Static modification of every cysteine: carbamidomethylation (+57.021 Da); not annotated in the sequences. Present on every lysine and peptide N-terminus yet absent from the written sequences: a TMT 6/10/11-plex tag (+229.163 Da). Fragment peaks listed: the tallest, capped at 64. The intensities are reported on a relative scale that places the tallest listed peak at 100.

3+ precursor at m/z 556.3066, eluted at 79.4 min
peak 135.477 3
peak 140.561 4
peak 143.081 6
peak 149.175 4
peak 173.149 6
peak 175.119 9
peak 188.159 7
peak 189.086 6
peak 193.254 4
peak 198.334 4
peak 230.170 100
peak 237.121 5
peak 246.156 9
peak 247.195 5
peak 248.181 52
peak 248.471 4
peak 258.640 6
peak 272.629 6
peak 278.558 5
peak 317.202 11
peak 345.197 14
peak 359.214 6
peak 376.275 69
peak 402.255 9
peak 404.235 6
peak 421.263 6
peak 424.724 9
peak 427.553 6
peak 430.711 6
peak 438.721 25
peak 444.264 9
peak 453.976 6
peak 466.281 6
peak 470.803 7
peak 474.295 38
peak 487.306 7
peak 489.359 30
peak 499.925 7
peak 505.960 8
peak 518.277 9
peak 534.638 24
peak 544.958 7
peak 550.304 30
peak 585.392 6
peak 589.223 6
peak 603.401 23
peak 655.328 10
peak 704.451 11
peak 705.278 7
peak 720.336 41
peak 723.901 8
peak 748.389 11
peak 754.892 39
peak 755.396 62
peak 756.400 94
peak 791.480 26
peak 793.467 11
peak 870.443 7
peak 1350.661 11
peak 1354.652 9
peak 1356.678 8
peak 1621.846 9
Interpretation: SSNSDRSTNLK - 0.99
Mods: only the fixed ones
Molecular formula: C62[13C]8H121N19[15N]2O25
Theoretical neutral mass: 1665.9052 Da
Mass error: -4.3 ppm
Matched intensity: 43%
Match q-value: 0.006
Protein match: Scaffold attachment factor B1 (SAFB, Q15424)
Position in protein: 504-514
Order not shown by the fragments: S4-D5
Labelled peaks:
376.275: y1
489.359: y2
603.401: y3
704.451: y4
791.480: y5
474.295: y6^2
317.202: b1
404.235: b2
518.277: b3
720.336: b5
438.721: b6^2
585.392: y3-18
550.304: prec-18^3
230.170: tag ion

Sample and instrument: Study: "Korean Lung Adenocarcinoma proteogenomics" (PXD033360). The analysed material came from Homo sapiens. Sample details: material: lung tissue; clinical group: never-smoker lung adenocarcinoma without EGFR or ALK alteration; extract: tryptic peptides, high-pH reversed-phase fraction, global proteome; fraction: 15. The digestion used trypsin. Measured on Q Exactive (HCD).